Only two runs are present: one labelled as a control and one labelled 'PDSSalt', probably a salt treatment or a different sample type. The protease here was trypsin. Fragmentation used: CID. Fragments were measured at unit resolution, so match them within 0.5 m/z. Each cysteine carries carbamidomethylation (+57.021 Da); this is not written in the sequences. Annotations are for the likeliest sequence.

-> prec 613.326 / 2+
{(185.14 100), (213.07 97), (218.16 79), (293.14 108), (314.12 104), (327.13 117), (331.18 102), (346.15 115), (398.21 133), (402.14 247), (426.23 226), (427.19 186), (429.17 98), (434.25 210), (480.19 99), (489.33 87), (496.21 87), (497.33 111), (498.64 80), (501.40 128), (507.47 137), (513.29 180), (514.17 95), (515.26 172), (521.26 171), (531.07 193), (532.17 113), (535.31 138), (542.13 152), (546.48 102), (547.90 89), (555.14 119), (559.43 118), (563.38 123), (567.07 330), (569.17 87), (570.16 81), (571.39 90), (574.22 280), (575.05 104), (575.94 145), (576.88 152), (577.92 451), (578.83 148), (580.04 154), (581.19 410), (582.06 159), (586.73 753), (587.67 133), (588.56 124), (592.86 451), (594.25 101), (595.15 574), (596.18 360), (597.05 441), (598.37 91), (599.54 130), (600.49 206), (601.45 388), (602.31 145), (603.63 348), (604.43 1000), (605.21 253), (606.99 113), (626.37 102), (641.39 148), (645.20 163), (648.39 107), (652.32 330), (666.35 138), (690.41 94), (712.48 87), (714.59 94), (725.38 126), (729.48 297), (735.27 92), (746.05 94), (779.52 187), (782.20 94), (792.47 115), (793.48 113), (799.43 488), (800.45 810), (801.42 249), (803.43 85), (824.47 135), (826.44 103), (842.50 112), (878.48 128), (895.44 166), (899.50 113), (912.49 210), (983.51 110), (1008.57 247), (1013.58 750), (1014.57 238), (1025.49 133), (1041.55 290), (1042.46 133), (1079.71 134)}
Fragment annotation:
218.16  y2
434.25  y4
581.19  y5
652.32  y6
799.43  y7
912.49  y8
1041.55  y9
577.92  y10++
185.14  b2
314.12  b3
792.47  b7
1008.57  b9
895.44  y8-NH3
604.43  precursor-H2O++
582.06  y5 iso1
1042.46  y9 iso1
Likeliest peptide: AIELFAFDTAK
Confidence: 0.99
PTMs: none
Theoretical neutral mass: 1224.6390 Da
Matched intensity: 23%
Backbone bonds with an ion: 8 of 10
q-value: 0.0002
Precursor neutral mass: 1224.637 Da
Stretches of unproven order: D8-T9, A10-K11